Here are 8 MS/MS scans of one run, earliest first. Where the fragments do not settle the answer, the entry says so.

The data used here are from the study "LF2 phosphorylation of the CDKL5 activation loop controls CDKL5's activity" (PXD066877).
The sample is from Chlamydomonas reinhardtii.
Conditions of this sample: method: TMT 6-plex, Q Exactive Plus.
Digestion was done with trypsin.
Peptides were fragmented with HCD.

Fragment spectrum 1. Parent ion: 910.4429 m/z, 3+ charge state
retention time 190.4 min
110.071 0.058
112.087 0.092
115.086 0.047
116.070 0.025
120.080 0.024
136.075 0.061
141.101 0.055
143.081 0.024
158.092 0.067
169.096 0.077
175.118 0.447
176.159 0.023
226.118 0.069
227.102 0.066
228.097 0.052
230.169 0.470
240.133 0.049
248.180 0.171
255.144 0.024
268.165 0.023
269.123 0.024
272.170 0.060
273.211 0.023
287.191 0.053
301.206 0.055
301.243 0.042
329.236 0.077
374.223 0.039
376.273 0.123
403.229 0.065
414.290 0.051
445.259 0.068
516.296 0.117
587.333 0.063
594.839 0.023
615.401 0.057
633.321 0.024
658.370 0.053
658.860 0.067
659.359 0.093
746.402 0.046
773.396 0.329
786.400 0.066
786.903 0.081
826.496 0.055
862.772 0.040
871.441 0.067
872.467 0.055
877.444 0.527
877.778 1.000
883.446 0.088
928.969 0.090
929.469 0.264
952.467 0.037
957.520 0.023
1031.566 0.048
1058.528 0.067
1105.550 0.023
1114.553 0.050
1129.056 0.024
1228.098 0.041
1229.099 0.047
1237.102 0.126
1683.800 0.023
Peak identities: 112.087 is immonium R-NH3, 158.092 is y1-NH3, 175.118 is y1, 230.169 is cleaved tag, 287.191 is b1, 374.223 is b2, 403.229 is y3, 445.259 is b3, 516.296 is b4, 587.333 is b5, 633.321 is y5, 658.370 is b6, 658.860 is y11++, 659.359 is y11++ isotope, 746.402 is y6, 773.396 is b7, 786.400 is y14-H3PO4++, 786.903 is y14-H3PO4++ isotope, 872.467 is b8, 928.969 is y17-H3PO4++, 929.469 is y17-H3PO4++ isotope, 1031.566 is y9, 1058.528 is b10, 1228.098 is b23-H3PO4++
Peptide: (tmt)-GSAAAADVGEGS(ph)EERATLITEVER selected as M+2
Est. probability: 0.98
Elemental formula: C106[13C]4H185N31[15N]O46P; Bond coverage: 15 of 23

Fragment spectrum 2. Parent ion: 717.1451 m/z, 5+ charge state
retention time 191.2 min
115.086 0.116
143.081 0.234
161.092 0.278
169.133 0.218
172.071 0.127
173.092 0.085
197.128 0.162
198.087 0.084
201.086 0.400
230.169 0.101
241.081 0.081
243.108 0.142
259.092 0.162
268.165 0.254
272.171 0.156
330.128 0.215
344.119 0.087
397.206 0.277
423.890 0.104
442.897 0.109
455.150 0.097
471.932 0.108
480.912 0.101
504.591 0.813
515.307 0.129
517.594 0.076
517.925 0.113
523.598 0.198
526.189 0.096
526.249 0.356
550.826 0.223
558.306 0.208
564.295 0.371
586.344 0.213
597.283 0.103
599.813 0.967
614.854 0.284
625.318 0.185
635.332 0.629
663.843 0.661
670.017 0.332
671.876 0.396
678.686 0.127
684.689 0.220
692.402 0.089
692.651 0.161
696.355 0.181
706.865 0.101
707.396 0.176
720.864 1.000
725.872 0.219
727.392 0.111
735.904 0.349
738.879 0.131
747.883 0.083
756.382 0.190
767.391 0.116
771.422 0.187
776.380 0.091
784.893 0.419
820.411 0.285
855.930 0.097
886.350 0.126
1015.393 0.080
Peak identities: 143.081 is y2-H2O, 161.092 is y2, 169.133 is int. PV-CO, 172.071 is int. GN, 173.092 is int. AE-CO, 197.128 is int. PV, 201.086 is int. AE, 230.169 is cleaved tag, 241.081 is int. EE-H2O, 243.108 is int. AGN, 259.092 is int. EE, 268.165 is int. APV, 330.128 is int. AEE, 397.206 is int. PVAE, 515.307 is b7-H3PO4++, 526.249 is int. PVAEE, 550.826 is b8-H3PO4++, 564.295 is b7++, 586.344 is b9-H3PO4++, 599.813 is b8++, 614.854 is b10-H3PO4++, 625.318 is int. PVAEEV, 635.332 is b9++, 663.843 is b10++, 671.876 is b11-H3PO4++, 707.396 is b12-H3PO4++, 720.864 is b11++, 735.904 is b13-H3PO4++, 756.382 is b12++, 771.422 is b14-H3PO4++, 776.380 is b13-NH3++, 784.893 is b13++, 820.411 is b14++, 855.930 is b15++
Peptide: (tmt)-K(tmt)GSTS(ph)GAAAGNAGAAEGGGGDAEEAAAPVAEEVAAA selected as M+1
Est. probability: 0.35
Other contenders: (tmt)-K(tmt)GS(ph)TSGAAAGNAGAAEGGGGDAEEAAAPVAEEVAAA selected as M+1, probability 0.30; (tmt)-K(tmt)GST(ph)SGAAAGNAGAAEGGGGDAEEAAAPVAEEVAAA selected as M+1, probability 0.20
Same sequence; the site is what is uncertain.

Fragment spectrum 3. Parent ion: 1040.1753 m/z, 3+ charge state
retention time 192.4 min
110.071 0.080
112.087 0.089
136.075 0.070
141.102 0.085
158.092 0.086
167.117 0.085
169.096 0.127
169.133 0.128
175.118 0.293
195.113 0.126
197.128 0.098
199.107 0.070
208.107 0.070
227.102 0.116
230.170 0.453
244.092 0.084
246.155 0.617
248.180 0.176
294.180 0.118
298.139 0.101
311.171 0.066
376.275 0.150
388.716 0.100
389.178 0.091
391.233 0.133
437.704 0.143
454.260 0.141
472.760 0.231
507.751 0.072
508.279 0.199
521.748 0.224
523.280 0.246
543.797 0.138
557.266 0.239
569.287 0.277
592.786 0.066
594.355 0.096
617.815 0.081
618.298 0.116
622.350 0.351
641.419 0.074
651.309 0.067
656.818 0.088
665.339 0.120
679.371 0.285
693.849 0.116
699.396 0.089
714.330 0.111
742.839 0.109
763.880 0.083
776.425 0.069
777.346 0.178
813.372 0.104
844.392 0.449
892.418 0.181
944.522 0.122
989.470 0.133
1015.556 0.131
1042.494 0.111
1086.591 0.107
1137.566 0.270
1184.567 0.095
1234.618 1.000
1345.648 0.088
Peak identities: 110.071 is immonium H, 112.087 is immonium R-NH3, 141.102 is int. PA-CO, 158.092 is y1-NH3, 167.117 is int. PP-CO, 169.096 is int. PA, 169.133 is int. PV-CO, 175.118 is y1, 195.113 is int. PP, 197.128 is int. PV, 199.107 is int. PE-CO, 227.102 is int. PE, 230.170 is cleaved tag, 244.092 is int. QD, 246.155 is y2, 294.180 is int. PPV, 298.139 is int. PEA, 311.171 is int. PAAA, 388.716 is b6-H3PO4++, 389.178 is b5++, 391.233 is int. PPPV, 437.704 is b6++, 454.260 is b2, 472.760 is b8-H3PO4++, 508.279 is b9-H3PO4++, 521.748 is b8++, 523.280 is b3-H3PO4, 543.797 is b10-H3PO4++, 557.266 is b9++, 569.287 is y10++, 592.786 is b10++, 617.815 is y11++, 618.298 is y5, 622.350 is b4-H3PO4, 656.818 is b11++, 665.339 is b12-H3PO4++, 679.371 is b5-H3PO4, 693.849 is b13-H3PO4++, 714.330 is b12++, 742.839 is b13++, 776.425 is b6-H3PO4, 777.346 is b5, 844.392 is y7, 944.522 is b8-H3PO4, 1015.556 is b9-H3PO4, 1042.494 is b8, 1086.591 is b10-H3PO4, 1137.566 is y10, 1184.567 is b10, 1234.618 is y11, 1345.648 is y12-NH3
Peptide: (tmt)-SHS(ph)VGPPAAAQDGASLQPPPVPEAWDAR selected as M+1
Est. probability: 0.95
Elemental formula: C131[13C]4H207N37[15N]O45P; Bond coverage: 15 of 27

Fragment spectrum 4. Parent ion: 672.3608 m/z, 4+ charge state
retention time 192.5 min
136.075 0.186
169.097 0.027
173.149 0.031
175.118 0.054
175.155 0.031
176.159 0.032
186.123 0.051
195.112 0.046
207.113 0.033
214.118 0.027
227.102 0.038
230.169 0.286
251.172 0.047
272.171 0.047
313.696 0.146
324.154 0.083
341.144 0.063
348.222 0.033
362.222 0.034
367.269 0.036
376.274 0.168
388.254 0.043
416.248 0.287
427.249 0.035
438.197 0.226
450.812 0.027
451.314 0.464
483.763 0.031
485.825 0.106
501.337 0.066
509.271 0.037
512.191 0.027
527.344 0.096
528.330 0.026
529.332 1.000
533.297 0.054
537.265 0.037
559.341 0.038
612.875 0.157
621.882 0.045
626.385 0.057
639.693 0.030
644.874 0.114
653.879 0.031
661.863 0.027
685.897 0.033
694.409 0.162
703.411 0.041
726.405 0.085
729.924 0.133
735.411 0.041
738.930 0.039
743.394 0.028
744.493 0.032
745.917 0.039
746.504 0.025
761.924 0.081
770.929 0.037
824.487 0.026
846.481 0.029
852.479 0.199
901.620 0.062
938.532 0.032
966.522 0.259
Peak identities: 136.075 is immonium Y, 169.097 is int. PA, 186.123 is int. NV-CO, 195.112 is int. PP, 214.118 is int. NV, 227.102 is int. PE, 230.169 is cleaved tag, 324.154 is int. PPE, 341.144 is int. PEN, 367.269 is y2++, 376.274 is y1, 388.254 is a1, 416.248 is b1, 438.197 is int. PPEN, 451.314 is y4++, 485.825 is y5-H3PO4++, 501.337 is a2, 529.332 is b2, 537.265 is int. PPENV, 559.341 is y6-H3PO4++, 626.385 is b3, 644.874 is y8-H3PO4++, 726.405 is y9-H3PO4++, 761.924 is y10-H3PO4++, 824.487 is a5, 852.479 is b5, 901.620 is y4, 938.532 is a6, 966.522 is b6
Peptide: (tmt)-WLPPENVAYGNM(ox)S(ph)PAK(tmt)K(tmt) selected as M+1
Est. probability: 0.99
Elemental formula: C111[13C]12H193N25[15N]3O34PS; Bond coverage: 8 of 16

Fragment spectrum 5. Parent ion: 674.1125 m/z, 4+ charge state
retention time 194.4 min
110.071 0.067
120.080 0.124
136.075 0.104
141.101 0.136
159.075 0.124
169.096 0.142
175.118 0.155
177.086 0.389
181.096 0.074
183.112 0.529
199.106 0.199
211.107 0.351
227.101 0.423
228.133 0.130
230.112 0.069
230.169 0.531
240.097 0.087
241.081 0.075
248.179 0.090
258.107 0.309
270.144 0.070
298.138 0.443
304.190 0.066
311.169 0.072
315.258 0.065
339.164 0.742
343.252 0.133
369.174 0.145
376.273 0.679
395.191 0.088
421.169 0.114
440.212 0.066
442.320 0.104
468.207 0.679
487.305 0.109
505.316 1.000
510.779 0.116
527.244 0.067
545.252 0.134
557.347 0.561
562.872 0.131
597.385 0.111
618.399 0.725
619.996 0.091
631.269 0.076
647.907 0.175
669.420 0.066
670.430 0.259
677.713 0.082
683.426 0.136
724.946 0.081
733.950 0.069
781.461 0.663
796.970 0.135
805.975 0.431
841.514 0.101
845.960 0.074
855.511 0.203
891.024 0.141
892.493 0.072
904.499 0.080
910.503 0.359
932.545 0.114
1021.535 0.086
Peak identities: 159.075 is y2-H2O, 177.086 is y2, 228.133 is int. GVA, 230.112 is y3-H2O, 230.169 is cleaved tag, 270.144 is int. ATP, 298.138 is int. APE, 315.258 is a1, 343.252 is b1, 369.174 is int. APEA, 395.191 is int. PAPE, 442.320 is b2, 527.244 is y6-H2O, 545.252 is y6, 557.347 is b3, 562.872 is b6++, 597.385 is b7-H3PO4++, 647.907 is b8-H3PO4++, 670.430 is b4, 683.426 is b9-H3PO4++, 733.950 is b10-H3PO4++, 805.975 is b12-H3PO4++, 845.960 is b12-H2O++, 855.511 is b13-H3PO4++, 891.024 is b14-H3PO4++, 904.499 is b13++
Peptide: (tmt)-LVDLPK(tmt)S(ph)TATSGVATPAPEAASA selected as M+1
Est. probability: 0.70
Other contenders: (tmt)-LVDLPK(tmt)ST(ph)ATSGVATPAPEAASA selected as M+1, probability 0.25
Same sequence; the site is what is uncertain.

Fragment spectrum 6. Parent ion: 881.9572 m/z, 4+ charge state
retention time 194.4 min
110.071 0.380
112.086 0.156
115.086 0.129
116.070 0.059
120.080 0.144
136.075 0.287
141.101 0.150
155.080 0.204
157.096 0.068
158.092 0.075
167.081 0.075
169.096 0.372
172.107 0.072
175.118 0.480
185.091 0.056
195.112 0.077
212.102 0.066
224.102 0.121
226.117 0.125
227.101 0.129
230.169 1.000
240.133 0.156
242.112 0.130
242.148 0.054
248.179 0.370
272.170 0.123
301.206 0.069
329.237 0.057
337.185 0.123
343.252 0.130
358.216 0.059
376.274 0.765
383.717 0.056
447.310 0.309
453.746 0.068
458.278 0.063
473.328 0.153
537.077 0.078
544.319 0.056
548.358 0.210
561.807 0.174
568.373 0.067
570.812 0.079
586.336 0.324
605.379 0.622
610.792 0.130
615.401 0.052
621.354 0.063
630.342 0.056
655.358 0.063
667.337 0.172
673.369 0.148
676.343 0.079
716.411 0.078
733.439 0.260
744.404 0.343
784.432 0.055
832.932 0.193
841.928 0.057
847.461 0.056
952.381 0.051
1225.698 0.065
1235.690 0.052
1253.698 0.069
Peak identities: 112.086 is immonium R-NH3, 212.102 is int. GPG, 224.102 is int. PGS-H2O, 226.117 is int. AGP, 230.169 is cleaved tag, 242.112 is int. PGS, 358.216 is y5-H2O++, 376.274 is y1, 447.310 is y2, 458.278 is y7-H2O++, 544.319 is y9++, 548.358 is y3, 568.373 is b3-H2O, 570.812 is b9-H3PO4++, 605.379 is y4, 610.792 is b9-H2O++, 621.354 is y11++, 667.337 is b10-H2O++, 676.343 is b10++, 716.411 is y5-NH3, 733.439 is y5, 1253.698 is b10-H3PO4
Peptide: (tmt)-RLSLGEGES(ph)LPSLGGTM(ox)GSAGPGPGSLQGTAK(tmt) selected as M+1
Est. probability: 0.70
Other contenders: (tmt)-RLS(ph)LGEGESLPSLGGTM(ox)GSAGPGPGSLQGTAK(tmt) selected as M+1, probability 0.15; something else, probability 0.15
Same sequence; the site is what is uncertain.

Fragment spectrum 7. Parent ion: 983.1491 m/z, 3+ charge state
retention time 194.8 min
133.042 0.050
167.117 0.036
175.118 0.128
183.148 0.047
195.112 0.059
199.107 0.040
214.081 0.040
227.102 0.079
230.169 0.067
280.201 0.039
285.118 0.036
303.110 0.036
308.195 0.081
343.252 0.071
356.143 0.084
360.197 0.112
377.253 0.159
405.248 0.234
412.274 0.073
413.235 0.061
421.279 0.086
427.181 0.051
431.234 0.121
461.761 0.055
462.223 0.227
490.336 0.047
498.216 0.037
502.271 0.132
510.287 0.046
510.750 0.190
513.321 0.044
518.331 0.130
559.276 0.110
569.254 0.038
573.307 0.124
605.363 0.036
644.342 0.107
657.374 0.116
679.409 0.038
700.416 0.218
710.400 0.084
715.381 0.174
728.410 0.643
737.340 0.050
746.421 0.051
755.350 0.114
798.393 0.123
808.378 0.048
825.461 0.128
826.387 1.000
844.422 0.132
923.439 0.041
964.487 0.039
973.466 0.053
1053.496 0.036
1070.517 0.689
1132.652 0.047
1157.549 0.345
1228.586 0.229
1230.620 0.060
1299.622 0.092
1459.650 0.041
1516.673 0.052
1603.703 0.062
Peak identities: 133.042 is immonium C(cam), 167.117 is int. PP-CO, 175.118 is y1, 195.112 is int. PP, 199.107 is int. PE-CO, 227.102 is int. PE, 230.169 is cleaved tag, 303.110 is int. C(cam)AA, 308.195 is int. PPI, 343.252 is b1, 356.143 is int. PEE, 360.197 is y3, 405.248 is int. PPPI, 412.274 is b2-H3PO4, 421.279 is int. PPIL, 427.181 is int. PEEA, 431.234 is y4, 498.216 is int. PEEAA, 502.271 is y5, 513.321 is b3-H3PO4, 518.331 is int. PPPIL, 569.254 is int. PEEAAA, 573.307 is y6, 605.363 is int. PPPILS, 644.342 is y7, 657.374 is b5-H3PO4, 715.381 is y8, 728.410 is b6-H3PO4, 737.340 is b5-H2O, 755.350 is b5, 798.393 is a6, 808.378 is b6-H2O, 825.461 is b7-H3PO4, 826.387 is b6, 844.422 is y9, 923.439 is b7, 973.466 is y10, 1053.496 is y11-NH3, 1070.517 is y11, 1132.652 is b10-H3PO4, 1157.549 is y12, 1228.586 is y13, 1230.620 is b10, 1299.622 is y14, 1459.650 is y15, 1516.673 is y16, 1603.703 is y17
Peptide: (tmt)-LS(ph)TSGAPPPILSGC(cam)AASPEEAAAAAGQR selected as M+1
Est. probability: 0.80
Other contenders: (tmt)-LST(ph)SGAPPPILSGC(cam)AASPEEAAAAAGQR selected as M+1, probability 0.15
Same sequence; the site is what is uncertain.

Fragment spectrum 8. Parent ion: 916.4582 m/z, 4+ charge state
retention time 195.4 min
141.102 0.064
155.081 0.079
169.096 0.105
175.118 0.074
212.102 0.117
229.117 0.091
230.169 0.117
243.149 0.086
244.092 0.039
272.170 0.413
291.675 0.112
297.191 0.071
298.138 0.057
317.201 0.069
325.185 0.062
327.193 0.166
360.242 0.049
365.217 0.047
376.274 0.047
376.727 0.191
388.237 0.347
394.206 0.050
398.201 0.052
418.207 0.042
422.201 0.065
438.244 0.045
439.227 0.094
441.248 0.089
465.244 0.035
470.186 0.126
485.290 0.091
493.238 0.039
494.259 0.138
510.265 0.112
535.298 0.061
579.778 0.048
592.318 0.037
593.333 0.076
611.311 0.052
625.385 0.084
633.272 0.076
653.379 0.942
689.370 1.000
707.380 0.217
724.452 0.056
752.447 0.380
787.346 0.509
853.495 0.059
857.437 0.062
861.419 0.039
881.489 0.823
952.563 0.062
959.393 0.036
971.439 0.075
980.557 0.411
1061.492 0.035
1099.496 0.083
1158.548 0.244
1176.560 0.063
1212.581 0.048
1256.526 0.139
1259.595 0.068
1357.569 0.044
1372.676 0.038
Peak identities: 141.102 is int. AP-CO, 155.081 is int. PG, 169.096 is int. AP, 175.118 is y1, 212.102 is int. PGG, 229.117 is int. VE, 230.169 is cleaved tag, 244.092 is int. DQ, 272.170 is y2, 298.138 is int. PAE, 317.201 is b1, 325.185 is int. PGGL, 360.242 is a2, 365.217 is int. PPAV, 388.237 is b2, 438.244 is y4-H3PO4, 439.227 is int. PGGLN, 470.186 is int. PAEGD, 485.290 is b3, 494.259 is int. PPAVE, 510.265 is int. PGGLNA, 535.298 is y5-H3PO4, 579.778 is y12-H3PO4++, 592.318 is y6-H3PO4, 625.385 is a5, 633.272 is y5, 653.379 is b5, 689.370 is y7-H3PO4, 724.452 is a6, 752.447 is b6, 787.346 is y7, 853.495 is a7, 861.419 is y9-H3PO4, 881.489 is b7, 952.563 is a8, 959.393 is y9, 980.557 is b8, 1061.492 is y11-H3PO4, 1158.548 is y12-H3PO4, 1256.526 is y12, 1259.595 is y13-H3PO4, 1357.569 is y13, 1372.676 is y14-H3PO4
Peptide: (tmt)-SAPPAVEVPGGLNATSGTDQLLTPAEGDPGPPS(ph)PR selected as M+1
Est. probability: 0.95
Elemental formula: C152[13C]4H251N41[15N]O57P; Bond coverage: 14 of 34